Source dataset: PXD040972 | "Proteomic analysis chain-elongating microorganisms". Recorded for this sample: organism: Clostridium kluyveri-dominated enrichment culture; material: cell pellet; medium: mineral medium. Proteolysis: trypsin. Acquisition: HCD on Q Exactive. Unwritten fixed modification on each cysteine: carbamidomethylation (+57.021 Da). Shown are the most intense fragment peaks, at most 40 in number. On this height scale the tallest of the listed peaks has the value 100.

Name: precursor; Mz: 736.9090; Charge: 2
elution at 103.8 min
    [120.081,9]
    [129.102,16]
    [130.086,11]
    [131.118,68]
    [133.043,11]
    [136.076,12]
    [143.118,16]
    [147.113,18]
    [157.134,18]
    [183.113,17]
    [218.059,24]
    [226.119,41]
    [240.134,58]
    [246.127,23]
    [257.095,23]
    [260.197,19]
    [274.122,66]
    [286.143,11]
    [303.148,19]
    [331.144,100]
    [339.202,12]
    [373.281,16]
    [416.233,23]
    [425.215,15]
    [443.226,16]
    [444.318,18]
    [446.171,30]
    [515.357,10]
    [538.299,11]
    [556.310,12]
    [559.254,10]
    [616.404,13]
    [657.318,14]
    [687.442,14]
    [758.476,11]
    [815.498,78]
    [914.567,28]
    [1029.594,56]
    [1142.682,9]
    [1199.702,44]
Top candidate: LCGIDVGAATAAILK (firm)
Mods: only the fixed ones | Theoretical neutral mass: 1471.8069 Da | Intensity explained: 64% | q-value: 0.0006 | Neutral mass: 1471.803 Da | Order not shown by the fragments: L1-C2
Marked peaks: 129.10: y1-18; 130.09: y1-17; 133.04: C(cam) immonium; 147.11: y1; 218.06: int. CG; 246.13: a2; 260.20: y2; 274.12: b2; 286.14: int. GID; 303.15: a3; 331.14: b3; 373.28: y3; 444.32: y4; 446.17: int. CGID; 515.36: y5; 559.25: b5; 616.40: y6; 687.44: y7; 758.48: y8; 815.50: y9; 914.57: y10; 1029.59: y11; 1142.68: y12; 1199.70: y13